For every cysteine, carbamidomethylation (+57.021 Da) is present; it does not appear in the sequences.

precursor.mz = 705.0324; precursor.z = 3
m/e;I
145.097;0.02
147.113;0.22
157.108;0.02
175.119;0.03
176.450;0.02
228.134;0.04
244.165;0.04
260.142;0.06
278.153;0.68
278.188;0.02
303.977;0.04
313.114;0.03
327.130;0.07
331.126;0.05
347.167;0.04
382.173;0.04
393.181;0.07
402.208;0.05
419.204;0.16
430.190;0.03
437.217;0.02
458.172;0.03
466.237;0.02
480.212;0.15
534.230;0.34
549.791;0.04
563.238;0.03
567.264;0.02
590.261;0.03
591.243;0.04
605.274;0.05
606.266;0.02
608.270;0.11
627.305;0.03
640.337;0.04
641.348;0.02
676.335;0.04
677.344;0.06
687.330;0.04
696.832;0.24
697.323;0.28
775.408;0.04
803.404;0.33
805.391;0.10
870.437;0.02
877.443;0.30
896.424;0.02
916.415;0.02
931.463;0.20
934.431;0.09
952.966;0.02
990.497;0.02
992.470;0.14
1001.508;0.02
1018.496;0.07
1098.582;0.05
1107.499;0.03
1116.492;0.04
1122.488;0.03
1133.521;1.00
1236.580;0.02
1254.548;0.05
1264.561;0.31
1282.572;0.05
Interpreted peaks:
- 145.10: a2+
- 147.11: y1+
- 244.17: y2+
- 549.79: y11++
- 627.31: b8-H2O+
- 677.34: y14-H2O++
- 1098.58: y11+
Putative IDs:
1. TAATGTAAPTATPAAQESGTIPK (low, 60%)

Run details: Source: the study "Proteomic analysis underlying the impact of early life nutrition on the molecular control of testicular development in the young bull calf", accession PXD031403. Organism: Bos taurus. The enzyme used for digestion was trypsin. Spectra were recorded on Q Exactive using HCD fragmentation.